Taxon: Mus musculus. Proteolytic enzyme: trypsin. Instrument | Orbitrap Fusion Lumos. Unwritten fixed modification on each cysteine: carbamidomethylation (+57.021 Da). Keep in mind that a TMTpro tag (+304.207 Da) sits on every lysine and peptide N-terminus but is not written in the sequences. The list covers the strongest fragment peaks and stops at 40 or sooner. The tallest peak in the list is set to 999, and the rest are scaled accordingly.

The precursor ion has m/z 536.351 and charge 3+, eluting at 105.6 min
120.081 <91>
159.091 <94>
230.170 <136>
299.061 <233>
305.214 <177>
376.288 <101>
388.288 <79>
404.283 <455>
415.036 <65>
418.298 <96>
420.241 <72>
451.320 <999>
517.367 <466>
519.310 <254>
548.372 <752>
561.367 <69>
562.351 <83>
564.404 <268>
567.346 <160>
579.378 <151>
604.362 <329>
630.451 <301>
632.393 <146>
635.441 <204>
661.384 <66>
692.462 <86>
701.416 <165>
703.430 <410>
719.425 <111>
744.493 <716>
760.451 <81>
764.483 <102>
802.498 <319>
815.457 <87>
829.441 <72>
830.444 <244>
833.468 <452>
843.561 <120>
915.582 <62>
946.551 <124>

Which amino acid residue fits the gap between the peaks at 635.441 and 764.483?
A residue mass of 129.043, that of glutamate (E), matches the observed gap of 129.042.

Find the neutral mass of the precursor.
The calculation (m/z − 1.00728) × 3 returns 1606.031 Da.

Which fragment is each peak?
{"y1 +K": 451.320, "y2 +L": 564.404, "y3 +A": 635.441, "y4 +E": 764.483, "b1 +V": 404.283, "b2 +I": 517.367, "b3 +L": 630.451, "b4 +N": 744.493, "b5 +V": 843.561, "a1": 376.288, "intact tag": 305.214}

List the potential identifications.
VILNVEALK
ID confidence: very strong
Probable co-eluting peptide: DVLSNLIPK/3 at m/z 536.34, with b2 519.310, y2 548.372, b3 632.393, b4 719.425, b5 833.468, b6 946.551